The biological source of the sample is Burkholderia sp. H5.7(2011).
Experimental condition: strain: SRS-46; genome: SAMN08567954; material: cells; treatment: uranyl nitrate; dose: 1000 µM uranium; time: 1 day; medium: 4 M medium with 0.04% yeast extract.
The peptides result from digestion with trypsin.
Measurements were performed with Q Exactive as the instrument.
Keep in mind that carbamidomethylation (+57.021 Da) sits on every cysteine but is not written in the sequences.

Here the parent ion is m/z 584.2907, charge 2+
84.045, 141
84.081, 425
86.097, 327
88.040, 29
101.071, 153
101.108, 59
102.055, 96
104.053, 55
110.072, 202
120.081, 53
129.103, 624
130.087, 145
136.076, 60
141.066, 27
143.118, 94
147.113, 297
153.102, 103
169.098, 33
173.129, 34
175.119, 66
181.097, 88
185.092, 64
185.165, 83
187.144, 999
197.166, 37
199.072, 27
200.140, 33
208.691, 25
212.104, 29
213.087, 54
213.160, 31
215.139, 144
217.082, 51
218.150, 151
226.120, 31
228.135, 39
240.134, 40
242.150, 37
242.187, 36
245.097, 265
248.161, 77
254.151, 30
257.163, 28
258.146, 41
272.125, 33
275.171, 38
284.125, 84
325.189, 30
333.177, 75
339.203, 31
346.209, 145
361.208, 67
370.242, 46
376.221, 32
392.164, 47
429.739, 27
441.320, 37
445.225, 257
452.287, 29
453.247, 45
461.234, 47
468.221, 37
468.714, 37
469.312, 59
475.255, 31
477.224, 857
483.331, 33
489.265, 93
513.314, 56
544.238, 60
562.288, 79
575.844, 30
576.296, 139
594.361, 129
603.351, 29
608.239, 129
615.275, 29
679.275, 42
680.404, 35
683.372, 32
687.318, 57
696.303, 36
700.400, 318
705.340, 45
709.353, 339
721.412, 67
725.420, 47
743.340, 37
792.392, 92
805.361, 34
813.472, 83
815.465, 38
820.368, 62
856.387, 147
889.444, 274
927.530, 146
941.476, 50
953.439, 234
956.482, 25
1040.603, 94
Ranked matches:
#1 TLPM[Oxidation]FTDAQK | confident
Chemical formula: C51H82N12O17S | Monoisotopic mass: 1166.5642 Da | Bonds covered: 8 of 9 | Protein match: Small ribosomal subunit protein uS2 (rpsB, A0AAQ0FDK3) | Protein positions: 45-54 | Observed mass: 1166.567 Da | Order not shown by the fragments: T1-L2
Peak annotations: 147.113 y1 +K; 275.171 y2 +Q; 346.209 y3 +A; 461.234 y4 +D; 562.288 y5 +T; 709.353 y6 +F; 856.387 y7 +M[Oxidation]; 953.439 y8 +P; 477.224 y8++; 215.139 b2 +TL; 129.103 y1-H2O; 130.087 y1-NH3; 257.163 y2-H2O; 258.146 y2-NH3; 792.392 y7-CH4SO; 889.444 y8-CH4SO; 445.225 y8-CH4SO++; 468.221 y8-H2O++; 468.714 y8-NH3++; 187.144 a2; 392.164 internal PM[Oxidation]F; 608.239 internal PM[Oxidation]FTD; 679.275 internal PM[Oxidation]FTDA; 84.045 imm(Q-NH3); 84.081 imm(K-NH3); 86.097 imm(L/I); 88.040 imm(D); 101.071 imm(Q); 101.108 imm(K); 104.053 imm(M); 120.081 imm(F)